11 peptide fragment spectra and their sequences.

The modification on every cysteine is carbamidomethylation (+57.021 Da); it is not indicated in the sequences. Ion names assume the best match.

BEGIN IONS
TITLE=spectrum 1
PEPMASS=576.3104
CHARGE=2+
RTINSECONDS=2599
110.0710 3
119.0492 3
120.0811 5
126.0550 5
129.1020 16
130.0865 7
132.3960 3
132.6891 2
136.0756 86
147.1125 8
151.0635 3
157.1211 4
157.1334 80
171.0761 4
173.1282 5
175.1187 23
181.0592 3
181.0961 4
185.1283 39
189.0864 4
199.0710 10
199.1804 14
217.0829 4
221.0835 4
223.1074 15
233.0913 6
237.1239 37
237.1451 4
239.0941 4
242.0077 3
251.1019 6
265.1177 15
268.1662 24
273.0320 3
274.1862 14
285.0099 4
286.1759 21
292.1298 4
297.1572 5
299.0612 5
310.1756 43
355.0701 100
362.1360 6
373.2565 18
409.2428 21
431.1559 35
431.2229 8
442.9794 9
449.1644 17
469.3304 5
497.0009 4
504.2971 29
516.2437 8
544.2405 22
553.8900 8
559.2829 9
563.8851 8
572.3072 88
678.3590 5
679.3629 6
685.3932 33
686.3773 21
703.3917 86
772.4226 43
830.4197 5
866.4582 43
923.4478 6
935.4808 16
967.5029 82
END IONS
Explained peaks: immonium Y 136.0756, a2 157.1334, y1 175.1187, b2 185.1283, internal TY-CO 237.1239, internal TY 265.1177, b3-H2O 268.1662, y2 274.1862, b3 286.1759, internal YQ 292.1298, y3 373.2565, y4 504.2971, b5-H2O 559.2829, y6 703.3917, y7 866.4582, y8 967.5029
Proposed peptides: {"AITYQAMVVR": "90%"}
Elemental formula: C51H86N14O14S | Precursor neutral mass: 1150.606 Da | Order not shown by the fragments: A1-I2, Q5-A6

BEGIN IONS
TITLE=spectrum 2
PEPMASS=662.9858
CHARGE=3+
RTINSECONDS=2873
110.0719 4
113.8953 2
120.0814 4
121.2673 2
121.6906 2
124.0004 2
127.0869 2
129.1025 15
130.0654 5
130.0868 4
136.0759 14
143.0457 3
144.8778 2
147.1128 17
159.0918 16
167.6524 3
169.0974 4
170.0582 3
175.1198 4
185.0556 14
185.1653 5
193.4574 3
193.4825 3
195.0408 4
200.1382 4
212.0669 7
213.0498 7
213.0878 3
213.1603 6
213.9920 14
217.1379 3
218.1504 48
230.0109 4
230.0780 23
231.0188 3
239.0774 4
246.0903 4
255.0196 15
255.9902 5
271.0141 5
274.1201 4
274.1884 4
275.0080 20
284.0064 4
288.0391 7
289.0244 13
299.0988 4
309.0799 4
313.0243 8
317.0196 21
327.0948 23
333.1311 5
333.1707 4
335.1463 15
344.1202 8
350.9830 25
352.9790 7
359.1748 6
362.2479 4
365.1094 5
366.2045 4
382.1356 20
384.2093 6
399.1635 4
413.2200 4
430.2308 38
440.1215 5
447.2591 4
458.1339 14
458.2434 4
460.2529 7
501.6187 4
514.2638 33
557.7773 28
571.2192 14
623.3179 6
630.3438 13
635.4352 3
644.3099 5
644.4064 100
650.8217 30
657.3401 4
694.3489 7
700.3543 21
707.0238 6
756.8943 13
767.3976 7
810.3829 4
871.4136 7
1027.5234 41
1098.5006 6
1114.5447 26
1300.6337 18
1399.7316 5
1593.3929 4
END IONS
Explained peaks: immonium H 110.0719, y1-H2O 129.1025, y1-NH3 130.0868, immonium Y 136.0759, y1 147.1128, immonium W 159.0918, internal LV-CO 185.1653, y2-H2O 200.1382, b2-H2O 212.0669, b2-NH3 213.0498, internal PD 213.0878, internal LV 213.1603, y2 218.1504, b2 230.0780, internal GGM 246.0903, internal WS 274.1201, b4-NH3 327.0948, y3 333.1707, b4 344.1202, internal GGML 359.1748, y7^2 384.2093, y4 430.2308, b5-NH3 458.1339, y9^2 514.2638, y10^2 557.7773, b6-NH3 571.2192, y6 630.3438, y11^2 650.8217, y12^2 700.3543, y13^2 756.8943, y7 767.3976, y9 1027.5234, y10 1114.5447, y11 1300.6337
Proposed peptides: {"DNGGMLVWSPYHSIPDAK": "99%"}
Elemental formula: C89H131N23O27S | Precursor neutral mass: 1985.936 Da | Order not shown by the fragments: D1-N2, P10-Y11, S13-I14

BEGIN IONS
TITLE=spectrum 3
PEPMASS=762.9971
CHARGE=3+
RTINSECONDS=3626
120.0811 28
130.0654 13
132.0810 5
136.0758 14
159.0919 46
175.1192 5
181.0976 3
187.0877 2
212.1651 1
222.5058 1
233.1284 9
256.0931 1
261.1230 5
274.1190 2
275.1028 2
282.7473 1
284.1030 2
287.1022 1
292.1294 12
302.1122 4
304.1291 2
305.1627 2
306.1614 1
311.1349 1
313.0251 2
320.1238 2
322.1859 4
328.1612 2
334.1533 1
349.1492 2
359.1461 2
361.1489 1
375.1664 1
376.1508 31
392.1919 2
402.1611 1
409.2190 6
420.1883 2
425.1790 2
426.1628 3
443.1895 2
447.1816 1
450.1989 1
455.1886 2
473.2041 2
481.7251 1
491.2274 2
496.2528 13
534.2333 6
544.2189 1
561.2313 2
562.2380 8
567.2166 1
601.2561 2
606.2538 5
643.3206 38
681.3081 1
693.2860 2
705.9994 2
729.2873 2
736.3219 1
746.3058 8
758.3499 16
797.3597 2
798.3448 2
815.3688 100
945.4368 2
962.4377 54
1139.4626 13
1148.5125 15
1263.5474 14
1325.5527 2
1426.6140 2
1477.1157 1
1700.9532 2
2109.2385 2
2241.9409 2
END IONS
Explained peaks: immonium F 120.0811, immonium Y 136.0758, immonium W 159.0919, y1 175.1192, internal PY-CO 233.1284, internal PY 261.1230, b2-H2O 274.1190, b2-NH3 275.1028, b2 292.1294, internal DW 302.1122, y2-NH3 305.1627, internal WF-CO 306.1614, internal FGD 320.1238, y2 322.1859, internal QGAA 328.1612, internal WF 334.1533, b3 349.1492, internal PYD 376.1508, y3-NH3 392.1919, y3 409.2190, b4 420.1883, y8-NH3^2 473.2041, y8^2 481.7251, b5 491.2274, y4 496.2528, b6 606.2538, y5 643.3206, b7 693.2860, b8-H2O 746.3058, y6 758.3499, y7-H2O 797.3597, y7-NH3 798.3448, y7 815.3688, y8 962.4377, b11 1139.4626, y9 1148.5125, y10 1263.5474, b12 1325.5527, y11 1426.6140
Proposed peptides: {"YQGAADSAPYDWFGDFSSFR": "99%"}
Elemental formula: C106H135N25O33 | Precursor neutral mass: 2285.969 Da | Order not shown by the fragments: Y1-Q2, A8-P9

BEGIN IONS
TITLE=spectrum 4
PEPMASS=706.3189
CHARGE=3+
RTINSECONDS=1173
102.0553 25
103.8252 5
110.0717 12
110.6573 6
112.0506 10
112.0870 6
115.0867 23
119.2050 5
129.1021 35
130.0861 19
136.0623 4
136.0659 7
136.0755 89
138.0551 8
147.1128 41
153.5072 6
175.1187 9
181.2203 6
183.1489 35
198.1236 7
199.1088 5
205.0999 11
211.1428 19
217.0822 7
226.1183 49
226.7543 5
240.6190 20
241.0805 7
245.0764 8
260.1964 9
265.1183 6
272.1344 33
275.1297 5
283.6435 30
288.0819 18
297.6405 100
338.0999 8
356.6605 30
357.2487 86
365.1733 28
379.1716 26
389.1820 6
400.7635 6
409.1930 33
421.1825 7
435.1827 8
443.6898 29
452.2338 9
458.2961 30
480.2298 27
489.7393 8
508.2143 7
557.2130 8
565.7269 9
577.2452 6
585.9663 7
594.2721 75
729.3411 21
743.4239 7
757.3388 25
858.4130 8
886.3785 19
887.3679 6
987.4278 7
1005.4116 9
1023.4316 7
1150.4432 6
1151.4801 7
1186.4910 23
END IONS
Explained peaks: immonium E 102.0553, immonium H 110.0717, immonium R-NH3 112.0870, y1-H2O 129.1021, y1-NH3 130.0861, immonium Y 136.0755, y1 147.1128, internal PI-CO 183.1489, internal TP 199.1088, b3^2 205.0999, internal PI 211.1428, internal ED-CO 217.0822, b4^2 240.6190, internal ED 245.0764, y2 260.1964, b2 272.1344, internal N[Deamidated]GD 288.0819, b5^2 297.6405, y3 357.2487, b6^2 379.1716, b3 409.1930, b7-NH3^2 435.1827, b7^2 443.6898, a4 452.2338, y4 458.2961, b4 480.2298, b8^2 508.2143, b9-NH3^2 557.2130, b9^2 565.7269, b5-NH3 577.2452, b5 594.2721, a6 729.3411, y7 743.4239, b6 757.3388, b7 886.3785
Proposed peptides: {"RDHANYEEDEN[Deamidated]GDITPIK": "99%"}
Elemental formula: C88H133N25O36 | Precursor neutral mass: 2115.935 Da | Order not shown by the fragments: R1-D2, E10-N11, G12-I14

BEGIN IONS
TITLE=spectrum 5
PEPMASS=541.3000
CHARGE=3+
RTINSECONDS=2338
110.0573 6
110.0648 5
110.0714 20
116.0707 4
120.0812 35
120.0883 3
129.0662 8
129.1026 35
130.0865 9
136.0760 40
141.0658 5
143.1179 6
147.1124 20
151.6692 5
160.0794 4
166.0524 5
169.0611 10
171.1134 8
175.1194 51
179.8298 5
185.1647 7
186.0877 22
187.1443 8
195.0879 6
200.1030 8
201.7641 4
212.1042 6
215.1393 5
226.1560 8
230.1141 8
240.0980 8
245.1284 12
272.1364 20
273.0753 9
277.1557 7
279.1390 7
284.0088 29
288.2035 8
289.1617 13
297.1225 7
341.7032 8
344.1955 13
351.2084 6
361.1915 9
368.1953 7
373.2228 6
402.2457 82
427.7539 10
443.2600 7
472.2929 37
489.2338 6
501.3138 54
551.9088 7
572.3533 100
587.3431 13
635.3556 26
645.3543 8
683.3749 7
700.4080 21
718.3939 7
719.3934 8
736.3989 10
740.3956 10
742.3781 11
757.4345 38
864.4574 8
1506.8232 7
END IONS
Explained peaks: immonium F 120.0812, immonium Y 136.0760, internal AV-CO 143.1179, internal AV 171.1134, y1 175.1194, internal QG 186.0877, internal QA 200.1030, internal TQ-H2O 212.1042, b2 226.1560, internal TQ 230.1141, internal PF 245.1284, y2-NH3 272.1364, y2 289.1617, internal PFV 344.1955, b3 373.2228, y3 402.2457, b4 472.2929, y4 501.3138, y5 572.3533, b5 635.3556, y6-NH3 683.3749, y6 700.4080, b6-H2O 718.3939, b6-H2O iso1 719.3934, b6 736.3989, y7-NH3 740.3956, y7 757.4345, b7 864.4574
Proposed peptides: {"KPFVYTQGQAVLNR as its M+1 isotope": "90%"}
Elemental formula: C74H117N21O20 | Precursor neutral mass: 1620.878 Da (M+1 peak) | Order not shown by the fragments: K1-P2

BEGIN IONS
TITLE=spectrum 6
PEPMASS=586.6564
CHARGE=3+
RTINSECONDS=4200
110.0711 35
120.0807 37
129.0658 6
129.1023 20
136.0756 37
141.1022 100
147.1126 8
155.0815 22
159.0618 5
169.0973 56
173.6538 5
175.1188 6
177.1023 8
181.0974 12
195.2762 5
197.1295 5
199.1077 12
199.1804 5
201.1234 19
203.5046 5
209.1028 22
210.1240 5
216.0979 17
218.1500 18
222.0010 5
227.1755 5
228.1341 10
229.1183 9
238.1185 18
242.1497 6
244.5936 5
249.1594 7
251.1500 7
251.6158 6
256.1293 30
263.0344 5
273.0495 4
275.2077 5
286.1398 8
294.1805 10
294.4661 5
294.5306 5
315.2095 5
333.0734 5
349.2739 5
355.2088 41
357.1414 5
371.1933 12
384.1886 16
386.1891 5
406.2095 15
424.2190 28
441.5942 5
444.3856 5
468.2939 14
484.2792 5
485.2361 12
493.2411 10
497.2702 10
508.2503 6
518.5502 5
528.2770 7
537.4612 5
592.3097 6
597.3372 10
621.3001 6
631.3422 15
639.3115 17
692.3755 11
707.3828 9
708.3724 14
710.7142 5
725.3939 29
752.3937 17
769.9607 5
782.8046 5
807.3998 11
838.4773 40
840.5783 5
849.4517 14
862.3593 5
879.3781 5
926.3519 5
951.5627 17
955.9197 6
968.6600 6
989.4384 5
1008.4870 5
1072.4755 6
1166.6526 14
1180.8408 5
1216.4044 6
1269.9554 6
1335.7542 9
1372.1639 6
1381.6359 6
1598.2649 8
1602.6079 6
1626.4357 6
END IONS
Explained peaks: immonium H 110.0711, y1-H2O 129.1023, a2 141.1022, y1 147.1126, internal PG 155.0815, b2 169.0973, internal TP-H2O 181.0974, internal TP 199.1077, internal LL-CO 199.1804, y2-NH3 201.1234, internal HA 209.1028, internal SQ 216.0979, y2 218.1500, internal LL 227.1755, internal PGT-H2O 238.1185, internal QL 242.1497, internal LH 251.1500, internal PGT 256.1293, y3 355.2088, internal LQE 371.1933, internal PASQ 384.1886, b5-H2O 406.2095, b5 424.2190, y4 468.2939, internal LLQE 484.2792, internal PASQL 497.2702, internal QELH 508.2503, b7 592.3097, y5 597.3372, y6-H2O 707.3828, y6-NH3 708.3724, y6 725.3939, b9 807.3998, y7 838.4773, y8 951.5627, y10 1166.6526
Proposed peptides: {"PAPGTPASQLLQELHAK": "99%"}
Elemental formula: C78H128N22O24 | Precursor neutral mass: 1756.947 Da | Order not shown by the fragments: P1-A2, P3-T5, P6-A7, S8-Q9

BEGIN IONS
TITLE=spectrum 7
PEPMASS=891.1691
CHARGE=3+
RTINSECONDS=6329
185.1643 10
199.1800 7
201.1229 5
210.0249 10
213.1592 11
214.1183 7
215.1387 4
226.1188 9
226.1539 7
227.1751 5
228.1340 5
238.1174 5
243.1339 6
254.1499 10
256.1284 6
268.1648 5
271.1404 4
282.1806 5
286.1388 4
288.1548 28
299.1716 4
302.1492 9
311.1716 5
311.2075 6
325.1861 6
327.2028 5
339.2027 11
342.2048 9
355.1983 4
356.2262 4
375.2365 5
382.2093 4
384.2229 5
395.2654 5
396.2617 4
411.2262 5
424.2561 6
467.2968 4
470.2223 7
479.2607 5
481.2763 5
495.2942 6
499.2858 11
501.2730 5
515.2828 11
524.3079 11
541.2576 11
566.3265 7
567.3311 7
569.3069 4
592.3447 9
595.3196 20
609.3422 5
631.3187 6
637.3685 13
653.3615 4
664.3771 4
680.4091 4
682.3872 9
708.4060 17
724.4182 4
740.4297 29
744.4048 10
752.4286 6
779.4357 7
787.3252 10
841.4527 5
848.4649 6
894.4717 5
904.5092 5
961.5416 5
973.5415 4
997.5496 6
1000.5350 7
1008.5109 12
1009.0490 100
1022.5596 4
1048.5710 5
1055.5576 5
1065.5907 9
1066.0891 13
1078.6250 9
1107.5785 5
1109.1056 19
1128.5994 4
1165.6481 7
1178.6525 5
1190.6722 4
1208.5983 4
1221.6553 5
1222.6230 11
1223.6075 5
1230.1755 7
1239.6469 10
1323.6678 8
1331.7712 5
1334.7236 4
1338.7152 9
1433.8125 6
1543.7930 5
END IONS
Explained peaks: a2 185.1643, b2 213.1592, internal PAS-H2O 238.1174, internal PAS 256.1284, internal IPA 282.1806, b3 342.2048, b5-H2O 524.3079, y19-NH3^2 1000.5350, y19^2 1009.0490, b21-NH3^2 1048.5710, y20^2 1065.5907, y20^2 iso1 1066.0891, y21^2 1109.1056, y22^2 1165.6481, y23^2 1230.1755, b13-NH3 1334.7236
Proposed peptides: {"VLELSIPASAEQIQHLAGAIAERVR": "90%"}
Elemental formula: C117H199N35O36 | Precursor neutral mass: 2670.485 Da | Order not shown by the fragments: V1-L2, P7-R25

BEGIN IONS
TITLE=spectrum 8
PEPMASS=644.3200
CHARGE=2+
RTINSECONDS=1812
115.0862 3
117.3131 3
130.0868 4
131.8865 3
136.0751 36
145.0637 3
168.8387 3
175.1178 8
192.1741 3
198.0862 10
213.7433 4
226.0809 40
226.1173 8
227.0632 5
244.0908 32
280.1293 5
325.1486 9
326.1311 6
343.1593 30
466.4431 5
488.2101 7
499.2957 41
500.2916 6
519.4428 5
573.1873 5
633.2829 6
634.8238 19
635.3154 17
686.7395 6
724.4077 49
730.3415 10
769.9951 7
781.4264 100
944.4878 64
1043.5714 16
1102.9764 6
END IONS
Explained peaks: immonium Y 136.0751, y1 175.1178, b2-H2O 226.0809, internal PQ 226.1173, b2-NH3 227.0632, b2 244.0908, b3-H2O 325.1486, b3-NH3 326.1311, b3 343.1593, b4-H2O 488.2101, y4 499.2957, precursor-H2O^2 634.8238, precursor-NH3^2 635.3154, y6 724.4077, y7 781.4264, y8 944.4878
Proposed peptides: {"QDVYGPQPQVR as its M+1 isotope": "90%"}
Elemental formula: C56H87N17O18 | Precursor neutral mass: 1286.625 Da (M+1 peak) | Order not shown by the fragments: Q1-D2, P6-Q7, P8-V10

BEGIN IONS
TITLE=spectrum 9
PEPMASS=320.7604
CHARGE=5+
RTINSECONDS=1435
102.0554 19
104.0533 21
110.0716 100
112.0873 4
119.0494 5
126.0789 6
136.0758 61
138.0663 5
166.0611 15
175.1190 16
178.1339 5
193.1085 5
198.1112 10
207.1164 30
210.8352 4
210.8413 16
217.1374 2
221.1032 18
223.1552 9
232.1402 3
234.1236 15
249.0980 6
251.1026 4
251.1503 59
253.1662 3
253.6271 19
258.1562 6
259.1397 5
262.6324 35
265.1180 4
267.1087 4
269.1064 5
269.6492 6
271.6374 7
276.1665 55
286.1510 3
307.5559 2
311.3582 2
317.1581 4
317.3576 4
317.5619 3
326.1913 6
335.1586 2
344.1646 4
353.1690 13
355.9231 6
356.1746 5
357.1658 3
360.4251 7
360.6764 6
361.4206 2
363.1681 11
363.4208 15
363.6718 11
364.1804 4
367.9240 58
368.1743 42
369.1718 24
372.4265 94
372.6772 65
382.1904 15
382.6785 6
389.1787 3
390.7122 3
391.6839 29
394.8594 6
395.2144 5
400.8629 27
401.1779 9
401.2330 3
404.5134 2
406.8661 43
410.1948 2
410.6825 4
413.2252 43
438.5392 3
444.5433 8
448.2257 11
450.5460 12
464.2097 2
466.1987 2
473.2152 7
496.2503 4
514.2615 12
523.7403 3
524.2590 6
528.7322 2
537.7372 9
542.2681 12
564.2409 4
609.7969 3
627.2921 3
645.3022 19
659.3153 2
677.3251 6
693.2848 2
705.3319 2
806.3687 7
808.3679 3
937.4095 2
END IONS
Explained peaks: immonium E 102.0554, immonium M 104.0533, immonium H 110.0716, immonium R-NH3 112.0873, b2^2 126.0789, immonium Y 136.0758, y1 175.1190, y3-H2O^2 198.1112, y3^2 207.1164, a2 223.1552, internal EH-H2O 249.0980, b2 251.1503, y2-H2O 258.1562, y2-NH3 259.1397, y4-H2O^2 262.6324, internal EH 267.1087, internal HM 269.1064, y4^2 271.6374, y2 276.1665, internal RE 286.1510, precursor-H2O^5 317.1581, precursor-NH3^5 317.3576, b5^2 326.1913, y5-H2O^2 344.1646, y5^2 353.1690, b3-H2O 364.1804, y8^3 369.1718, b3 382.1904, b6^2 390.7122, y3-H2O 395.2144, internal RED 401.1779, internal MLR 401.2330, y9^3 406.8661, y6^2 410.6825, y3 413.2252, b7^2 448.2257, y10^3 450.5460, y7-H2O^2 466.1987, internal LRED 514.2615, y4-H2O 524.2590, y4 542.2681, internal REDY 564.2409, y9^2 609.7969, y5 705.3319
Proposed peptides: {"LHMLREDYEHTR": "99%"}
Elemental formula: C68H106N22O21S | Precursor neutral mass: 1598.766 Da | Order not shown by the fragments: L1-H2

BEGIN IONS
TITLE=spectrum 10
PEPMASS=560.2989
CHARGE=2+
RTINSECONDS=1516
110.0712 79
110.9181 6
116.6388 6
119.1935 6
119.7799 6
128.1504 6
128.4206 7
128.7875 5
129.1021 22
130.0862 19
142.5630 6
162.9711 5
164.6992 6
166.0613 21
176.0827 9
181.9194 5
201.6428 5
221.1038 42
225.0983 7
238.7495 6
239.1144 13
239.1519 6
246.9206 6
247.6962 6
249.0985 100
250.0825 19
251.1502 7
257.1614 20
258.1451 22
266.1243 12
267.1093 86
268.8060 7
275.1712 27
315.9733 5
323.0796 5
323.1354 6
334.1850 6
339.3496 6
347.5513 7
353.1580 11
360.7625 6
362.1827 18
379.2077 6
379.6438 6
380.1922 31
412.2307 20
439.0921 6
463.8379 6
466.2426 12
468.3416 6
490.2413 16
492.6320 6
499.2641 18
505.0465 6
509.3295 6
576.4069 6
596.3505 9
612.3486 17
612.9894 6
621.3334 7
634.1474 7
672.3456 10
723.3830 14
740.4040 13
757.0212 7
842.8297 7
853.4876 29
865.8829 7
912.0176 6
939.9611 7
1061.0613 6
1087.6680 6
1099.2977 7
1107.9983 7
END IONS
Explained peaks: immonium H 110.0712, y1-H2O 129.1021, y1-NH3 130.0862, internal SH 225.0983, a2 239.1144, b2-H2O 249.0985, internal HL 251.1502, y2-H2O 257.1614, y2-NH3 258.1451, internal HQ 266.1243, b2 267.1093, y2 275.1712, internal SHQ 353.1580, b3-H2O 362.1827, internal HLQ 379.2077, b3 380.1922, y3 412.2307, internal QLSH 466.2426, b4-H2O 490.2413, y4 499.2641, y5 612.3486, b5 621.3334, y6-NH3 723.3830, y6 740.4040, y7 853.4876
Proposed peptides: {"EHLQLSHQK": "99%"}
Elemental formula: C48H78N16O15 | Precursor neutral mass: 1118.583 Da | Order not shown by the fragments: E1-H2, Q8-K9

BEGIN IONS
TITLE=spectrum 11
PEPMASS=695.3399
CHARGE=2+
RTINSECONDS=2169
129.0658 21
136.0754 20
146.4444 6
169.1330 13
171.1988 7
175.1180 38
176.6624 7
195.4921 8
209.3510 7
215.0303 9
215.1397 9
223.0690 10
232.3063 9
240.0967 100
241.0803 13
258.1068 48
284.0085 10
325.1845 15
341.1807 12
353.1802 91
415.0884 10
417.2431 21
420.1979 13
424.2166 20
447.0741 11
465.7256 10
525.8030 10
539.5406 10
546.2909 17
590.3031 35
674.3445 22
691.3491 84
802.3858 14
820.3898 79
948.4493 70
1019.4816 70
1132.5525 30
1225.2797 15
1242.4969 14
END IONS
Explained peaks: y1 175.1180, b2-H2O 240.0967, b2-NH3 241.0803, b2 258.1068, b3-H2O 353.1802, y3 420.1979, b4-H2O 424.2166, y8-H2O^2 465.7256, y5 590.3031, y6 691.3491, y7-H2O 802.3858, y7 820.3898, y8 948.4493, y9 1019.4816
Proposed peptides: {"EQLAQETGLNMR": "99%"}
Elemental formula: C56H96N18O21S | Precursor neutral mass: 1388.665 Da | Order not shown by the fragments: E1-Q2, G8-L9, N10-M11

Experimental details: The sample under study is from Homo sapiens. Peptides were produced with trypsin as the protease. Ions fragmented via HCD.